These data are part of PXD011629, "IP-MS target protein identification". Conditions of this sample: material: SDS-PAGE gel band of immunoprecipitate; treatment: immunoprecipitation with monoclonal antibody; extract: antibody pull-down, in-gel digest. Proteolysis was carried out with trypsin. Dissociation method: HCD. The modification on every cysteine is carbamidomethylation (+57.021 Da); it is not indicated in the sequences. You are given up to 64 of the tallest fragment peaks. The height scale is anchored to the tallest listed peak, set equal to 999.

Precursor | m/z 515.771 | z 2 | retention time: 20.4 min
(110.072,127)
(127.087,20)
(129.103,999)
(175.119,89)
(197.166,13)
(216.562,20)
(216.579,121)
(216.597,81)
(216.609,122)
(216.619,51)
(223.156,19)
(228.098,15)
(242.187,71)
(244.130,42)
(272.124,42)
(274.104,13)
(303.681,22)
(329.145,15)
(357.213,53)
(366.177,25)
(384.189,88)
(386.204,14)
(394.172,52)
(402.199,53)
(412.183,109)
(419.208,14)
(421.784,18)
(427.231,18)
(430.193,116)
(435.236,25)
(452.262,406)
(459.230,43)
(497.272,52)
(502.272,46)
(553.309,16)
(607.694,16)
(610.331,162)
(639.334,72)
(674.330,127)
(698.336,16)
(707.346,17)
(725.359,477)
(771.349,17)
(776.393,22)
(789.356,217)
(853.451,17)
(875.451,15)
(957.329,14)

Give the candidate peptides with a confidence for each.
1. IKN(deam)GTPPM(ox)R (confidence 98%)

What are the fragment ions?
m/z 725.359: y(7)-64
m/z 452.262: y(4)-64
m/z 789.356: y(7)
m/z 610.331: y(6)-64
m/z 674.330: y(6)
m/z 175.119: y(1)
m/z 242.187: b(2)
m/z 357.213: b(3)
m/z 497.272: b(5)-18
m/z 459.230: y(8)(2+)
m/z 427.231: y(8)-64(2+)
m/z 853.451: y(8)-64
m/z 771.349: y(7)-18
m/z 553.309: y(5)-64
m/z 419.208: y(3)

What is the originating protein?
Splicing factor 3B subunit 1 (SF3B1, O75533, Homo sapiens), residues 504 to 512 (not unique: other genes encoding it, 1).

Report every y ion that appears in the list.
y1, y3, y6, y7 and y8.

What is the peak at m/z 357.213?
The signal at m/z 357.213 corresponds to b(3), namely the first 3 residues (IKN), charge 1+.